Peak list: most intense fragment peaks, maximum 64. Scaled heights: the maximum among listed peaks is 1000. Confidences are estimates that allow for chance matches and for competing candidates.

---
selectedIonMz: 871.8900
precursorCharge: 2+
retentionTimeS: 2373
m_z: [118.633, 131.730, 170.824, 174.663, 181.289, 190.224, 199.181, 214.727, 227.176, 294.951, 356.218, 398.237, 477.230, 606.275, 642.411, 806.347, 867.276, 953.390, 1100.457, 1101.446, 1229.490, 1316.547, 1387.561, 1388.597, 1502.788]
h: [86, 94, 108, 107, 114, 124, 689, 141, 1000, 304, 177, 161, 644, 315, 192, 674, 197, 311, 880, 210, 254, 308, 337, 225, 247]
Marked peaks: 199.181 a2; 227.176 b2; 356.218 b3; 477.230 y4; 606.275 y5; 806.347 y7; 953.390 y8; 1100.457 y9; 1229.490 y10; 1316.547 y11; 1387.561 y12
Putative IDs:
1) LLEASEFM(ox)AEESNEK (confident, 99%)
Mods: oxidation on M8; Elemental formula: C73H115N17O30S; Precursor mass error: -3.6 ppm; Cleavages seen: 9 of 14; Source protein: UDP-glucose:glycoprotein glucosyltransferase 2 (UGGT2, Q9NYU1); Taxon: Homo sapiens; Precursor neutral mass: 1741.765 Da; Order not shown by the fragments: A9-E10, S12-K15

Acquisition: In terms of species, the sample is from Homo sapiens. Frag. method: HCD.